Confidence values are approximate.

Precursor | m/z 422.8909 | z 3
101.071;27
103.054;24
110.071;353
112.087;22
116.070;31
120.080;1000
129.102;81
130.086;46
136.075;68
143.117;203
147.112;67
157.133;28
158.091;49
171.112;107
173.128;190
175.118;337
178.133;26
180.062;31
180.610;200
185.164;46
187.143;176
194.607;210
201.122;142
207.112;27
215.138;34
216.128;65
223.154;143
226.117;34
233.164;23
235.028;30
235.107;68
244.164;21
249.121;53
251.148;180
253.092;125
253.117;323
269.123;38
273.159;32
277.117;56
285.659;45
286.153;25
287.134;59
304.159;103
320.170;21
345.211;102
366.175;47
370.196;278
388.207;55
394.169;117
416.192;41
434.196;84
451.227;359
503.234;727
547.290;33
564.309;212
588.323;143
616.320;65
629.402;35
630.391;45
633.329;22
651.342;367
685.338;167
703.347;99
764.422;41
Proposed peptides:
#1 HHLVEEALYR (0.75)
#2 HLHVEEALYR (0.05)
#3 something else (0.20)
The order of two neighbouring residues is in doubt.
Precursor neutral mass: 1265.651 Da
Peak annotations, assuming the first: {"110.071": "imm(H)", "112.087": "imm(R-NH3)", "136.075": "imm(Y)", "158.091": "y1-NH3", "175.118": "y1", "194.607": "b3++", "320.170": "y2-H2O", "370.196": "b3-H2O", "388.207": "b3", "588.323": "a5", "616.320": "b5", "633.329": "y5-H2O", "651.342": "y5"}

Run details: Peptides were generated by digestion with trypsin. Acquisition instrument: Q Exactive. Fragment m/z values are singly charged equivalents where a charge could be assigned, and as recorded otherwise.